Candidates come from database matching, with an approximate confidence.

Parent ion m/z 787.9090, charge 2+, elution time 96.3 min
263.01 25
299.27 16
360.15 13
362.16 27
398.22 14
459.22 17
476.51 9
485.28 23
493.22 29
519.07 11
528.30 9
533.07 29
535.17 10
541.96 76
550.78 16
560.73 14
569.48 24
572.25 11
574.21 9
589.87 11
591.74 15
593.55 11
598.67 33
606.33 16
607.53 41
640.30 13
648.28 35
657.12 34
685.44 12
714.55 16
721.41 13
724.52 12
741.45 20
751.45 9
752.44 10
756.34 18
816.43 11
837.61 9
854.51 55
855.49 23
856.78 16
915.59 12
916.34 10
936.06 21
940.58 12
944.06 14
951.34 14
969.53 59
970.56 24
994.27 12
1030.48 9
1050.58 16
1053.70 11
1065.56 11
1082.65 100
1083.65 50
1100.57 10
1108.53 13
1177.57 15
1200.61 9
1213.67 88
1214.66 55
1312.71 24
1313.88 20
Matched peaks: 263.01: y2 +DE | 362.16: y3 +V | 493.22: y4 +M | 606.33: y5 +L | 721.41: y6 +D | 1177.57: y10 | 299.27: b3 +INA | 398.22: b4 +V | 640.30: b6 +KN | 741.45: b7 +T | 854.51: b8 +L | 969.53: b9 +D | 1082.65: b10 +L | 541.96: b10^2 | 1213.67: b11 +M | 607.53: b11^2 | 1312.71: b12 +V | 657.12: b12^2 | 714.55: b13^2 +D | 816.43: y7-H2O | 1065.56: b10-NH3 | 855.49: b8+i | 970.56: b9+i | 1083.65: b10+i | 1214.66: b11+i | 1313.88: b12+i
Putative peptide: INAVKNTLDLMVDE (99%)
Modified residues: none; Molecular formula: C67H115N17O24S; Calculated monoisotopic mass: 1573.8022 Da; Mass error: +0.8 ppm; Bonds covered: 10 of 13; Species: Schizosaccharomyces pombe; Neutral mass: 1573.803 Da; Residues the ladder does not order: I1-A3, K5-N6

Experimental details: Sample: Schizosaccharomyces pombe OY26. Sample details: strain: oy26; material: whole cell lysate; extract: in-gel digest with GluC. Enzyme used for proteolysis: Glu-C. Acquired on LTQ Orbitrap Elite with CID. Fragment masses are of low resolution, good to about 0.5 m/z.